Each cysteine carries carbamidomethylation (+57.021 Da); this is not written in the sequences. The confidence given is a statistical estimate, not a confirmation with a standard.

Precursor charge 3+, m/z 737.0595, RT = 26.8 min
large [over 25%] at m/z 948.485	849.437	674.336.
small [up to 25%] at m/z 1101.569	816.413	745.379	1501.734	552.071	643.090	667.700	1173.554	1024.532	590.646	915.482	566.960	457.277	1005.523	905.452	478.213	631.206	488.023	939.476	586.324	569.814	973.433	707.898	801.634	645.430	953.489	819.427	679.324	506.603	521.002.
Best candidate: VTIPTPVAEKEEVAAPVSDEK
Estimated confidence: 0.90
Precursor error: +1.9 ppm | Cleavages seen: 9 of 20 | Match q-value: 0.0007 | Observed mass: 2208.157 Da
Labelled peaks: {"478.213": "y_4", "674.336": "y_6", "745.379": "y_7", "816.413": "y_8", "915.482": "y_9", "1173.554": "y_11", "1501.734": "y_14", "849.437": "y_16²⁺", "948.485": "y_18²⁺", "939.476": "y_18-H2O²⁺"}

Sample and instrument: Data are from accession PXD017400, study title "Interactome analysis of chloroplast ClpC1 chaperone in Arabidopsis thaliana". The sample under study is from Arabidopsis thaliana. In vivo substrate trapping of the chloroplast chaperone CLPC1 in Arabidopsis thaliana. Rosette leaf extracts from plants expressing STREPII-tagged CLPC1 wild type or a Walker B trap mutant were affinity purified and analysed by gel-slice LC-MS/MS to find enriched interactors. The sample: material: rosette leaf, StrepTactin affinity eluate. enzyme=trypsin. The mass spectrometer used for acquisition was Q Exactive.